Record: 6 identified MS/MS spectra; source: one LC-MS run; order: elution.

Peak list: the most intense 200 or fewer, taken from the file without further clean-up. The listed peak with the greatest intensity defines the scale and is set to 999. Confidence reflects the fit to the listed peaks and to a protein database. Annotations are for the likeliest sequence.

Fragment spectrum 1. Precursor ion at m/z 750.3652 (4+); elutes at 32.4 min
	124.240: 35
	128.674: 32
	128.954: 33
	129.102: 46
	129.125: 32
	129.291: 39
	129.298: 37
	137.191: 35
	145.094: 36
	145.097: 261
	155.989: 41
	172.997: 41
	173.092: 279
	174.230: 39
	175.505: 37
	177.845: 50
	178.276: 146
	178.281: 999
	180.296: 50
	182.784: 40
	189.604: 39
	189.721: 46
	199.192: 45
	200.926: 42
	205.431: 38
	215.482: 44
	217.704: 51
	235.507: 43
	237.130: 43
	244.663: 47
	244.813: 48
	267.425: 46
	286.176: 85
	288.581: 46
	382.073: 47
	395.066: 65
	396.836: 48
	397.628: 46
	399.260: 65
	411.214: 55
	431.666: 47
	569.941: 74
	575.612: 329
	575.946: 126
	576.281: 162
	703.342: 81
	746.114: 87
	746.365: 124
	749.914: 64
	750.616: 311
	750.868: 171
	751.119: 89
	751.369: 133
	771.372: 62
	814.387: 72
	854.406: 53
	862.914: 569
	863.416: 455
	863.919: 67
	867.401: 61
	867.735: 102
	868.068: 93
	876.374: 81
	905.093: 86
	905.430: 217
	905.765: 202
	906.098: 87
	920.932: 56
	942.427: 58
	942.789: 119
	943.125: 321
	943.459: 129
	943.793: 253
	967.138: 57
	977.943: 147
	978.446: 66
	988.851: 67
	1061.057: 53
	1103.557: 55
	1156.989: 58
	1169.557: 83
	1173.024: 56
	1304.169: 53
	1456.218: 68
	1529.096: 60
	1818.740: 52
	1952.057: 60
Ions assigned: 942.43 is y8, 1169.56 is y10, 814.39 is y15++, 862.91 is y16++, 575.61 is y16+++, 977.94 is y18++, 867.40 is y23+++, 905.09 is y24+++, 942.79 is y25+++, 173.09 is b2, 286.18 is b3, 399.26 is b4, 576.28 is y10-H2O++, 854.41 is y16-NH3++, 771.37 is b14-H2O++, 145.10 is a2, 746.11 is parent-NH3++++, 575.95 is y16+++ M+1, 746.37 is parent-NH3++++ M+1, 863.42 is y16++ M+1, 863.92 is y16++ M+2, 867.74 is y23+++ M+1, 868.07 is y23+++ M+2, 905.43 is y24+++ M+1, 905.77 is y24+++ M+2, 906.10 is y24+++ M+3, 943.13 is y25+++ M+1, 943.46 is y25+++ M+2, 943.79 is y25+++ M+3, 978.45 is y18++ M+1
ID: TALLKEPYQDDPSTNGVQVHDDETLGR (prob. 0.90)
Monoisotopic mass: 2997.4316 Da
Intensity explained: 53%
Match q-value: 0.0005
Protein: Putative amidohydrolase YtcJ (ytcJ, O34355)
Species: Bacillus subtilis
Order not fixed by the main ion series: T1-A2, K5-Q9, S13-V17, Q18-V19, H20-R27

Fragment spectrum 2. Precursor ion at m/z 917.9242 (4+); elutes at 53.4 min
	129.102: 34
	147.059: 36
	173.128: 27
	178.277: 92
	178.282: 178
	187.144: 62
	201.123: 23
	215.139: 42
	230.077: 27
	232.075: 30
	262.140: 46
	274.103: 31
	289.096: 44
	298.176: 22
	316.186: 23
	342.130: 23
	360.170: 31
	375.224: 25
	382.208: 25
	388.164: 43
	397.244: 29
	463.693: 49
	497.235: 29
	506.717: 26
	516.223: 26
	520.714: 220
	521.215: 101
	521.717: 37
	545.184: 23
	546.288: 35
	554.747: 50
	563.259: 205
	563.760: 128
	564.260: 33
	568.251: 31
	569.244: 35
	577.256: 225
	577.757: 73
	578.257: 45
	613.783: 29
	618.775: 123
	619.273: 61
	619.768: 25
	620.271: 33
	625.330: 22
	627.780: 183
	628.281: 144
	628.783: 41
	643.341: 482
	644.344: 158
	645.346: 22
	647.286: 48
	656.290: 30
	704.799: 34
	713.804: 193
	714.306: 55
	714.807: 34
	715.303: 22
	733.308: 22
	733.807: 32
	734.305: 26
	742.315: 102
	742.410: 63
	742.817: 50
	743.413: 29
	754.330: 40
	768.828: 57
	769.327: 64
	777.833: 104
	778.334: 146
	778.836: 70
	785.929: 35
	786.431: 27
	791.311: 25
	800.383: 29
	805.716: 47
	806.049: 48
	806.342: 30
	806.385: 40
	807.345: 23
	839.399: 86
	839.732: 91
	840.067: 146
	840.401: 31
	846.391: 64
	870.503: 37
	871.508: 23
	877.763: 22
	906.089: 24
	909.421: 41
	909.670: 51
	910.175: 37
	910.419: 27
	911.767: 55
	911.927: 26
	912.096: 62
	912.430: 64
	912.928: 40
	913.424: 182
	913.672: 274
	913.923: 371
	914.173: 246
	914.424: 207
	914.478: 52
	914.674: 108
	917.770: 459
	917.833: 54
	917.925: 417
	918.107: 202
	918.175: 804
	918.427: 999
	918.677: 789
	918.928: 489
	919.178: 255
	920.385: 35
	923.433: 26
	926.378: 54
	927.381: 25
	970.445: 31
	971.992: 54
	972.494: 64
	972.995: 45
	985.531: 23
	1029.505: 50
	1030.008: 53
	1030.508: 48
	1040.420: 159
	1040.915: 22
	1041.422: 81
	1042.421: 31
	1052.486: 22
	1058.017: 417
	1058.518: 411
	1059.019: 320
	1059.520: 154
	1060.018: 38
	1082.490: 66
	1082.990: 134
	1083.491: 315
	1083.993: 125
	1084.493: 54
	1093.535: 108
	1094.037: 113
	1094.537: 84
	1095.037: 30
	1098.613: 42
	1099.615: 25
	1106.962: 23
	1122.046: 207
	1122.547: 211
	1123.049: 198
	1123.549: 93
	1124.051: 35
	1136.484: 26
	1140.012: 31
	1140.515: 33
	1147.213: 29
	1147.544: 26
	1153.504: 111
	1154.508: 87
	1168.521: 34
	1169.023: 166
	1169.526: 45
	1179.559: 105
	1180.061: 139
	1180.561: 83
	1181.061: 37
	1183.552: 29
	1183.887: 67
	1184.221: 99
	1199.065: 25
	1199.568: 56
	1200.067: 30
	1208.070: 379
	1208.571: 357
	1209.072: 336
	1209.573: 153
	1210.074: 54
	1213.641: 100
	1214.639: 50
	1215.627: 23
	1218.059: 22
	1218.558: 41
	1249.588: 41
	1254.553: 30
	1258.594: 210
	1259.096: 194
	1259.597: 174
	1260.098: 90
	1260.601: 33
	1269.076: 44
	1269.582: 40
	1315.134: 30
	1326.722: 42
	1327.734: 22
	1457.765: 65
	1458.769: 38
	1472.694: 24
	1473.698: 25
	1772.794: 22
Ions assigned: 262.14 is y2, 375.22 is y3, 546.29 is y5, 643.34 is y6, 742.41 is y7, 870.50 is y8, 985.53 is y9, 1098.61 is y10, 1213.64 is y11, 1326.72 is y12, 1457.77 is y13, 785.93 is y14++, 914.48 is y16++, 971.99 is y17++, 1029.51 is y18++, 1058.02 is y19++, 1093.54 is y20++, 1122.05 is y21++, 1179.56 is y22++, 1208.07 is y23++, 805.72 is y23+++, 1258.59 is y24++, 839.40 is y24+++, 1315.13 is y25++, 232.08 is b2, 289.10 is b3, 388.16 is b4, 516.22 is b5, 754.33 is b7, 926.38 is b9, 463.69 is b9++, 1040.42 is b10, 520.71 is b10++, 1153.50 is b11, 577.26 is b11++, 1254.55 is b12, 627.78 is b12++, 656.29 is b13++, 713.80 is b14++, 742.32 is b15++, 777.83 is b16++, 806.34 is b17++, 129.10 is y1-H2O, 625.33 is y6-H2O, 1199.07 is y23-H2O++, 1249.59 is y24-H2O++, 1136.48 is b11-NH3, 568.25 is b11-H2O++, 618.78 is b12-H2O++, 647.29 is b13-H2O++, 704.80 is b14-H2O++, 733.31 is b15-H2O++, 733.81 is b15-NH3++, 768.83 is b16-H2O++, 769.33 is b16-NH3++, 147.06 is a1, 360.17 is a4, 913.42 is parent-H2O++++, 913.67 is parent-NH3++++, 917.93 is parent++++, 187.14 is int LT-CO, 215.14 is int LT, 230.08 is int DN, 274.10 is int TGD, 382.21 is int PGNI, 497.24 is int PGNID, 521.22 is b10++ M+1, 521.72 is b10++ M+2, 577.76 is b11++ M+1, 578.26 is b11++ M+2, 619.27 is b12-H2O++ M+1, 628.28 is b12++ M+1, 628.78 is b12++ M+2, 644.34 is y6 M+1, 645.35 is y6 M+2, 714.31 is b14++ M+1, 714.81 is b14++ M+2, 715.30 is b14++ M+3, 734.31 is b15-NH3++ M+1, 742.82 is b15++ M+1, 743.41 is y7 M+1, 778.33 is b16++ M+1, 778.84 is b16++ M+2, 786.43 is y14++ M+1, 806.05 is y23+++ M+1, 806.39 is y23+++ M+2, 839.73 is y24+++ M+1, 840.07 is y24+++ M+2, 840.40 is y24+++ M+3, 871.51 is y8 M+1, 913.92 is parent-NH3++++ M+1, 914.17 is parent-NH3++++ M+2, 914.42 is parent-NH3++++ M+3, 918.18 is parent++++ M+1, 918.43 is parent++++ M+2, 918.68 is parent++++ M+3, 927.38 is b9 M+1, 972.49 is y17++ M+1, 973.00 is y17++ M+2, 1030.01 is y18++ M+1, 1030.51 is y18++ M+2, 1041.42 is b10 M+1, 1042.42 is b10 M+2, 1058.52 is y19++ M+1, 1059.02 is y19++ M+2, 1059.52 is y19++ M+3, 1094.04 is y20++ M+1, 1094.54 is y20++ M+2, 1095.04 is y20++ M+3, 1099.62 is y10 M+1, 1122.55 is y21++ M+1, 1123.05 is y21++ M+2, 1123.55 is y21++ M+3, 1154.51 is b11 M+1, 1180.06 is y22++ M+1, 1180.56 is y22++ M+2, 1181.06 is y22++ M+3, 1199.57 is y23-H2O++ M+1, 1200.07 is y23-H2O++ M+2, 1208.57 is y23++ M+1, 1209.07 is y23++ M+2, 1209.57 is y23++ M+3, 1214.64 is y11 M+1, 1259.10 is y24++ M+1, 1259.60 is y24++ M+2, 1260.10 is y24++ M+3, 1327.73 is y12 M+1, 1458.77 is y13 M+1
ID: C[+71.0371]GGVQHTGDNLTGDGAGDDEQIMIDLDKVPGNIDK (prob. 0.90)
Protein: Stress response protein SCP2 (yceC, P81100)
Species: Bacillus subtilis

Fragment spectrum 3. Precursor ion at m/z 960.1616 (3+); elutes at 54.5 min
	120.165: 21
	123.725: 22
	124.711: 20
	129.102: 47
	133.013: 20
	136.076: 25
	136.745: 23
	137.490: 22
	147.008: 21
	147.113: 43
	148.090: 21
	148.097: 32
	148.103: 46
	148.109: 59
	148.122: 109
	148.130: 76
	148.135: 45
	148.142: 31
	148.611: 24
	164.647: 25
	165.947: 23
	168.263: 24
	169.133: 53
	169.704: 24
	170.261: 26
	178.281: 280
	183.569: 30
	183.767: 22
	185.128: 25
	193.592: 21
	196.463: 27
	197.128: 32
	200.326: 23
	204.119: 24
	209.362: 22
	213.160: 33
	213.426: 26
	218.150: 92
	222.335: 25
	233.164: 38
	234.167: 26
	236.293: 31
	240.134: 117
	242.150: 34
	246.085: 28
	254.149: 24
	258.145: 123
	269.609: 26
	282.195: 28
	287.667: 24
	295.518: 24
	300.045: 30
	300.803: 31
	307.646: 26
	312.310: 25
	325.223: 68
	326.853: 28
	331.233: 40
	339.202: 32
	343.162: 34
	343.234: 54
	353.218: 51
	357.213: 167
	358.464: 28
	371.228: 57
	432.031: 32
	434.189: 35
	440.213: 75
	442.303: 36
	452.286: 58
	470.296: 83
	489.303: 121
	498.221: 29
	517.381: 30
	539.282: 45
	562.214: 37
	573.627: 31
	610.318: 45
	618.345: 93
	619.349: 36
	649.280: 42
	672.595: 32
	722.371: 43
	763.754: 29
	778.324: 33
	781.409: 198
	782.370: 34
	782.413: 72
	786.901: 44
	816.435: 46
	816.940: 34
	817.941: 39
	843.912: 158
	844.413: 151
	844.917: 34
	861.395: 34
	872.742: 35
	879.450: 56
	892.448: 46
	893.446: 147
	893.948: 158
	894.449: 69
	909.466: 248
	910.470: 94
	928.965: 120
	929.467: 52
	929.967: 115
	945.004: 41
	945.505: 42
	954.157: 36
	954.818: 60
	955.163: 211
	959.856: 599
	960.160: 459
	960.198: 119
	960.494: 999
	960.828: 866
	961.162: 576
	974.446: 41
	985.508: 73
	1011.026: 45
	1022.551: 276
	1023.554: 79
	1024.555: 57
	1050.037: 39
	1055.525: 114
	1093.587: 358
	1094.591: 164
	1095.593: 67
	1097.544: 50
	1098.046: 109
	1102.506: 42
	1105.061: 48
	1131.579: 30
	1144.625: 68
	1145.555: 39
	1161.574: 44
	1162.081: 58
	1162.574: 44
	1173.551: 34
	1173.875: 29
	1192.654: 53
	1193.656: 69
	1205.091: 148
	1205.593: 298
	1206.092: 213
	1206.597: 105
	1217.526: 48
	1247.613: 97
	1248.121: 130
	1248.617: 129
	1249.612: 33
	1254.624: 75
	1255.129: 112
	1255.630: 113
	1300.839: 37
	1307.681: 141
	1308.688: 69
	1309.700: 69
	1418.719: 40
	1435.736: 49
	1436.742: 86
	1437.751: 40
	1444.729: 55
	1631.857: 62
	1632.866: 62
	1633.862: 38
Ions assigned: 147.11 is y1, 218.15 is y2, 331.23 is y3, 489.30 is y5, 618.35 is y6, 781.41 is y7, 909.47 is y8, 1022.55 is y9, 1093.59 is y10, 1192.65 is y11, 1307.68 is y12, 1435.74 is y13, 1631.86 is y15, 816.44 is y15++, 945.00 is y17++, 1097.54 is y19++, 1161.57 is y20++, 1205.09 is y21++, 1254.62 is y22++, 258.15 is b3, 371.23 is b4, 470.30 is b5, 1247.61 is b11, 722.37 is b13++, 843.91 is b15++, 893.45 is b16++, 928.97 is b17++, 985.51 is b18++, 129.10 is y1-H2O, 892.45 is y8-NH3, 1418.72 is y13-NH3, 240.13 is b3-H2O, 353.22 is b4-H2O, 452.29 is b5-H2O, 343.23 is a4, 442.30 is a5, 954.16 is parent-H2O+++, 960.16 is parent+++, 169.13 is int PV-CO, 185.13 is int AI, 197.13 is int PV, 213.16 is int LV, 242.15 is int IQ, 343.16 is int VQD, 357.21 is int GSLV, 434.19 is int C[+71.0371]MK, 440.21 is int PVQD, 539.28 is int PVQDV, 610.32 is int PVQDVA, 136.08 is imm Y, 619.35 is y6 M+1, 782.41 is y7 M+1, 816.94 is y15++ M+1, 844.41 is b15++ M+1, 844.92 is b15++ M+2, 893.95 is b16++ M+1, 894.45 is b16++ M+2, 910.47 is y8 M+1, 929.47 is b17++ M+1, 929.97 is b17++ M+2, 945.51 is y17++ M+1, 960.49 is parent+++ M+1, 960.83 is parent+++ M+2, 961.16 is parent+++ M+3, 1023.55 is y9 M+1, 1024.56 is y9 M+2, 1094.59 is y10 M+1, 1095.59 is y10 M+2, 1098.05 is y19++ M+1, 1162.08 is y20++ M+1, 1162.57 is y20++ M+2, 1193.66 is y11 M+1, 1205.59 is y21++ M+1, 1206.09 is y21++ M+2, 1206.60 is y21++ M+3, 1248.62 is b11 M+1, 1249.61 is b11 M+2, 1255.13 is y22++ M+1, 1255.63 is y22++ M+2, 1308.69 is y12 M+1, 1309.70 is y12 M+2, 1632.87 is y15 M+1, 1633.86 is y15 M+2
ID: IGSLVSQC[+71.0371]MKEPVQDVAIQYEGTIAK (prob. 0.90)
Protein: D-3-phosphoglycerate dehydrogenase (serA, P35136)
Species: Bacillus subtilis

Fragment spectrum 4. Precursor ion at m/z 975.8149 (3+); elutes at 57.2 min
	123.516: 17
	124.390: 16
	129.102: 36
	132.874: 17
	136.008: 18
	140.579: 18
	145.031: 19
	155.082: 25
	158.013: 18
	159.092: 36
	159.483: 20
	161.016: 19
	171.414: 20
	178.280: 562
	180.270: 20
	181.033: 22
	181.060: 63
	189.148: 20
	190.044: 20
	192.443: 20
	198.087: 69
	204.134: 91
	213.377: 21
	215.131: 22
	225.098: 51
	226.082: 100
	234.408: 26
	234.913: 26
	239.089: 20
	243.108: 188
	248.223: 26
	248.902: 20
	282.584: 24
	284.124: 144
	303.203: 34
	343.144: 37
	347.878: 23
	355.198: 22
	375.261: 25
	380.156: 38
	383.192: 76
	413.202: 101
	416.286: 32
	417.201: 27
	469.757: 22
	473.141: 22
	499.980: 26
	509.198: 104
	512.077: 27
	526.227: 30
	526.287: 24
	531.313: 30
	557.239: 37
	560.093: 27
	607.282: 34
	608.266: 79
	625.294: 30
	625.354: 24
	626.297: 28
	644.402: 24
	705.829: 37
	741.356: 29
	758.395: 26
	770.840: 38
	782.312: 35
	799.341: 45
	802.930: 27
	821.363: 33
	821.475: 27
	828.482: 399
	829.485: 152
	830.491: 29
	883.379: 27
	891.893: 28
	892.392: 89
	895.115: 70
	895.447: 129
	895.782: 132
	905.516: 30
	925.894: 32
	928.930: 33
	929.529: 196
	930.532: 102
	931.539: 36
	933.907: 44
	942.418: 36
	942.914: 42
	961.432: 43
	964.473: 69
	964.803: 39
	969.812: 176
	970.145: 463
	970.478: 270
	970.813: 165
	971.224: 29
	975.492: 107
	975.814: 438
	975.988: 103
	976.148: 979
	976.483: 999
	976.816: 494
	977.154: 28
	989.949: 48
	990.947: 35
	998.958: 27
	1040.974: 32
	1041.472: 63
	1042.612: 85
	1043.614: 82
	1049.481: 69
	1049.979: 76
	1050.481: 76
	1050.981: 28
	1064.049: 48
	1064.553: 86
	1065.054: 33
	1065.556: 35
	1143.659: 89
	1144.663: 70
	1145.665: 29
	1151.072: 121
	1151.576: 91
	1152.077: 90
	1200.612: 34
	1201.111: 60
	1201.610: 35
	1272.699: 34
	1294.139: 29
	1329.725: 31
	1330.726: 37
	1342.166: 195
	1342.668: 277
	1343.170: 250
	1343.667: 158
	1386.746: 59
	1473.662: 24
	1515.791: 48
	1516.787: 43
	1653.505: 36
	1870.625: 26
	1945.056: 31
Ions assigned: 204.13 is y2, 303.20 is y3, 416.29 is y4, 531.31 is y5, 644.40 is y6, 828.48 is y8, 929.53 is y9, 1042.61 is y10, 1143.66 is y11, 1272.70 is y12, 1329.73 is y13, 1386.75 is y14, 1515.79 is y15, 758.40 is y15++, 1064.05 is y20++, 1151.07 is y21++, 1200.61 is y22++, 1342.17 is y25++, 895.12 is y25+++, 243.11 is b2, 526.23 is b5, 625.29 is b6, 799.34 is b7, 705.83 is b12++, 891.89 is b16++, 942.42 is b17++, 998.96 is b18++, 1049.48 is b19++, 129.10 is y1-H2O, 225.10 is b2-H2O, 226.08 is b2-NH3, 380.16 is b4-NH3, 509.20 is b5-NH3, 607.28 is b6-H2O, 608.27 is b6-NH3, 782.31 is b7-NH3, 883.38 is b16-NH3++, 933.91 is b17-NH3++, 989.95 is b18-H2O++, 1040.97 is b19-NH3++, 969.81 is parent-H2O+++, 970.15 is parent-NH3+++, 975.81 is parent+++, 155.08 is int PG, 284.12 is int PGE, 343.14 is int C[+71.0371]PA, 383.19 is int PGEV, 413.20 is int PSLD, 526.29 is int PSLDL, 557.24 is int PGEVC[+71.0371], 625.35 is int PSLDLV, 741.36 is int PAKWEE, 159.09 is imm W, 829.49 is y8 M+1, 830.49 is y8 M+2, 895.45 is y25+++ M+1, 895.78 is y25+++ M+2, 930.53 is y9 M+1, 931.54 is y9 M+2, 942.91 is b17++ M+1, 970.48 is parent-NH3+++ M+1, 970.81 is parent-NH3+++ M+2, 976.15 is parent+++ M+1, 976.48 is parent+++ M+2, 976.82 is parent+++ M+3, 1041.47 is b19-NH3++ M+1, 1043.61 is y10 M+1, 1049.98 is b19++ M+1, 1050.48 is b19++ M+2, 1050.98 is b19++ M+3, 1064.55 is y20++ M+1, 1065.05 is y20++ M+2, 1065.56 is y20++ M+3, 1144.66 is y11 M+1, 1145.67 is y11 M+2, 1151.58 is y21++ M+1, 1152.08 is y21++ M+2, 1201.11 is y22++ M+1, 1201.61 is y22++ M+2, 1330.73 is y13 M+1, 1342.67 is y25++ M+1, 1343.17 is y25++ M+2, 1343.67 is y25++ M+3, 1516.79 is y15 M+1
ID: QNPGEVC[+71.0371]PAKWEEGGETLTPSLDLVGK (prob. 0.90)
Protein: Alkyl hydroperoxide reductase C (ahpC, P80239)
Species: Bacillus subtilis

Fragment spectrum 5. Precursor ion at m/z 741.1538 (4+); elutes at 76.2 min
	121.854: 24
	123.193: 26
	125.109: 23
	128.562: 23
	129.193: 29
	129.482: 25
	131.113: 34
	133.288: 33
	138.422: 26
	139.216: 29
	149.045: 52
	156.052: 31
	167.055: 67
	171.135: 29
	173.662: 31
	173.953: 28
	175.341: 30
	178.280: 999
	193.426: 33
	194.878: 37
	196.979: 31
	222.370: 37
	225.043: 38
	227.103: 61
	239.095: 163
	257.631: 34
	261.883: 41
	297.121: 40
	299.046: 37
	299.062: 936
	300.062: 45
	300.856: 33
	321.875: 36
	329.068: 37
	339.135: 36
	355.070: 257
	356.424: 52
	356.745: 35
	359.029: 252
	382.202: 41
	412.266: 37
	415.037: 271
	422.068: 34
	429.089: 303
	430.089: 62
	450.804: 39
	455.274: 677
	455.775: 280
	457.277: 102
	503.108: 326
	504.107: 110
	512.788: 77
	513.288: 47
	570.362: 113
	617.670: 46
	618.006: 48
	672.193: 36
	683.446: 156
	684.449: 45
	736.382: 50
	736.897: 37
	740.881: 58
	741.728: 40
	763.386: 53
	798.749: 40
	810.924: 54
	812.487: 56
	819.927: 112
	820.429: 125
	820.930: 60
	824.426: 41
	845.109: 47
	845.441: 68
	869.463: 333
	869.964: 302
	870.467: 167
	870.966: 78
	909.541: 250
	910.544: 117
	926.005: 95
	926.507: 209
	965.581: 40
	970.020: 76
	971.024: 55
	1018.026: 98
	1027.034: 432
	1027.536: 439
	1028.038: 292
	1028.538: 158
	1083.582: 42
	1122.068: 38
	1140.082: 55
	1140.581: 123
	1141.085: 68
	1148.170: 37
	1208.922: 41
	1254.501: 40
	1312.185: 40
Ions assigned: 457.28 is y4, 570.36 is y5, 683.45 is y6, 812.49 is y7, 909.54 is y8, 455.27 is y8++, 512.79 is y9++, 763.39 is b14++, 819.93 is b15++, 869.46 is b16++, 926.01 is b17++, 617.67 is b17+++, 1027.03 is b19++, 1140.08 is b21++, 810.92 is b15-H2O++, 1018.03 is b19-H2O++, 736.90 is parent-NH3++++, 455.78 is y8++ M+1, 513.29 is y9++ M+1, 618.01 is b17+++ M+1, 684.45 is y6 M+1, 820.43 is b15++ M+1, 820.93 is b15++ M+2, 869.96 is b16++ M+1, 870.47 is b16++ M+2, 870.97 is b16++ M+3, 910.54 is y8 M+1, 926.51 is b17++ M+1, 1027.54 is b19++ M+1, 1028.04 is b19++ M+2, 1028.54 is b19++ M+3, 1140.58 is b21++ M+1, 1141.09 is b21++ M+2
ID: ELGQDKADIFSAHLLVLSDPELLNPVK (prob. 0.90)
Monoisotopic mass: 2960.5859 Da
Intensity explained: 48%
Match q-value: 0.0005
Protein: Phosphoenolpyruvate-protein phosphotransferase (ptsI, P08838)
Species: Bacillus subtilis
Order not fixed by the main ion series: E1-L14, N24-K27

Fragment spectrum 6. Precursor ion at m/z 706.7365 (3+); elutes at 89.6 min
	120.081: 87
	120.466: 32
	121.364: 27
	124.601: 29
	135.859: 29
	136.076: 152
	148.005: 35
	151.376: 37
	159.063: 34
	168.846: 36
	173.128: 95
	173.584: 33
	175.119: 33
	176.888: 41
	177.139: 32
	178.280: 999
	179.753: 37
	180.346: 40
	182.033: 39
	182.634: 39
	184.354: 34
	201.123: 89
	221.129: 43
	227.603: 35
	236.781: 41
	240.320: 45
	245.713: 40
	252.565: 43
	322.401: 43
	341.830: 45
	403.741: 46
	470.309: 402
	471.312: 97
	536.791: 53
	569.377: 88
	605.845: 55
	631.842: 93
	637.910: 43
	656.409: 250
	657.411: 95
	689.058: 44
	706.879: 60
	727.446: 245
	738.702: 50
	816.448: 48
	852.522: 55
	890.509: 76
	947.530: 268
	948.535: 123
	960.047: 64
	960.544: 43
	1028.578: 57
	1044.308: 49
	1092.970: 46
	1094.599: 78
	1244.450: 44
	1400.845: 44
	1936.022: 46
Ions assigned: 175.12 is y1, 470.31 is y4, 569.38 is y5, 656.41 is y6, 727.45 is y7, 890.51 is y8, 947.53 is y9, 1094.60 is y10, 201.12 is b2, 852.52 is b9, 173.13 is a2, 120.08 is imm F, 136.08 is imm Y, 471.31 is y4 M+1, 657.41 is y6 M+1, 948.54 is y9 M+1
ID: VTPGVTALLATFGYASVPVVR (prob. 0.99)
Monoisotopic mass: 2117.1885 Da
Intensity explained: 45%
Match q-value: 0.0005
Protein: Molybdopterin molybdenumtransferase (moeA, O31703)
Species: Bacillus subtilis
Order not fixed by the main ion series: V1-T2, P3-L9, A10-T11, P18-V20

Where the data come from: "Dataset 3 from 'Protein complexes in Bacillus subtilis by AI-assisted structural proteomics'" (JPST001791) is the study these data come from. Origin (species): Bacillus subtilis subsp. subtilis str. 168. The proteins underwent trypsin digestion. Acquisition instrument: Orbitrap Fusion Lumos.